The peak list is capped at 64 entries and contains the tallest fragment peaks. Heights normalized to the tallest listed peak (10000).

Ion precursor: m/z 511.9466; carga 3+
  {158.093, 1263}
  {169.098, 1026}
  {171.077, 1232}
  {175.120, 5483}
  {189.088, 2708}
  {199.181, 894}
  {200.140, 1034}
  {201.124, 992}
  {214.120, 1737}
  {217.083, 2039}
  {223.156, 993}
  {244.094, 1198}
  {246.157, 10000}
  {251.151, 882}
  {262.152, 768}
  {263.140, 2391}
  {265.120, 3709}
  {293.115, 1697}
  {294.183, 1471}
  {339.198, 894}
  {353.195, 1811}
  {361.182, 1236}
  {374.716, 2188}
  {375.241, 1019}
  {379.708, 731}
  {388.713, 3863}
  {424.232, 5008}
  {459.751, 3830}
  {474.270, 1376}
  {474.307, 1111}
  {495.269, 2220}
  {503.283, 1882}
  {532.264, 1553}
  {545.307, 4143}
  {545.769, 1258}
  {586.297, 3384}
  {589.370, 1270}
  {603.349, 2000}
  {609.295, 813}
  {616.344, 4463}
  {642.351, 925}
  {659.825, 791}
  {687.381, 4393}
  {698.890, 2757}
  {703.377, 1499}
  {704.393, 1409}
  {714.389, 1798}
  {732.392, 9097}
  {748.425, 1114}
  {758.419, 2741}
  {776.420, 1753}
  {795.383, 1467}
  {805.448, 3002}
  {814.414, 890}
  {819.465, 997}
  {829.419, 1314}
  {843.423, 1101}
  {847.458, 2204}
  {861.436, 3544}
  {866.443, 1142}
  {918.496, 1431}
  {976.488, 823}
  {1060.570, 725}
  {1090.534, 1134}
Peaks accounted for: y1 +R 175.120 | y2 +A 246.157 | y3 +D 361.182 | y4 +I 474.270 | y5 +A 545.307 | y6 +A 616.344 | y7 +A 687.381 | y8 +A 758.419 | y13^2 642.351 | y14^2 +L 698.890 | b2 +HL 251.151 | b6^2 353.195 | b7 +A 776.420 | b7^2 388.713 | b8 +A 847.458 | b8^2 424.232 | b9 +A 918.496 | b9^2 459.751 | b10^2 +A 495.269 | b11 +A 1060.570 | y1-17 158.093 | a2 223.156 | a7 748.425 | a8 819.465 | int. AAA 214.120
Best match: HLRPNSAAAAAIDAR
Est. probability: 0.99
Also possible: none close
Modifications: none; Error: +0.5 ppm; Bond coverage: 11 of 14; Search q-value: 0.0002; Measured neutral mass: 1532.818 Da; Order not fixed by the main ion series: R3-S6

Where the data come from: The proteins underwent trypsin digestion. For these measurements the instrument was Orbitrap Fusion and fragmentation was done by HCD.